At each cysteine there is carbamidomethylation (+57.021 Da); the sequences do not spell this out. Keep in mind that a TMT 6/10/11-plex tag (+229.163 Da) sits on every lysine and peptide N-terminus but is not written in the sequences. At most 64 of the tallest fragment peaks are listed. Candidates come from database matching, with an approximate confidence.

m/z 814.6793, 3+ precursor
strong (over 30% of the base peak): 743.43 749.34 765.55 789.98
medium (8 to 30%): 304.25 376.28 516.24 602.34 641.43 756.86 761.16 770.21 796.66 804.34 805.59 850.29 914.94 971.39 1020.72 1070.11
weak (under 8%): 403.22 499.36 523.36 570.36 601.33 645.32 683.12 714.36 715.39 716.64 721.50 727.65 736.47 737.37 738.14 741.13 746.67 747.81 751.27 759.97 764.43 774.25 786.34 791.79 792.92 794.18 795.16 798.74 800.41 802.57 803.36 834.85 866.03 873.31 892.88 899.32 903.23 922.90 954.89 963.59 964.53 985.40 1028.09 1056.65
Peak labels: 770.21 [b12(2+)], 1020.72 [b16(2+) or b17-H3PO4(2+)], 1070.11 [b17(2+)], 914.94 [b15-H3PO4(2+)], 761.16 [b12-H2O(2+)], 971.39 [b7 or b16-H3PO4(2+)], 641.43 [b5], 804.34 [b6], 850.29 [b14-H3PO4(2+)], 304.25 [y2], 516.24 [y4], 403.22 [y3], 499.36 [b3], 570.36 [b4], 645.32 [y5], 736.47 [y12(2+)], 601.33 [y10-H3PO4(2+)], 774.25 [y6], 523.36 [b9-H3PO4(2+)]
Candidates: {"GLVAAYS(+79.97)GDS(+79.97)DNEEELVER": "95%"}
Theoretical neutral mass: 2441.0240 Da
Precursor mass error: -3.2 ppm
Backbone bonds with an ion: 11 of 18
Measured neutral mass: 2441.016 Da
Order not shown by the fragments: G1-V3, G8-N12, E18-R19

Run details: The sample is from Homo sapiens. Sample conditions: strain: HEK293T; material: cells; extract: phosphopeptide enrichment (Fe-NTA); fraction: 3. Enzyme: trypsin. Fragment spectra were generated by CID and measured on Orbitrap Fusion Lumos. Low-resolution MS/MS; allow 0.5 m/z on fragment masses.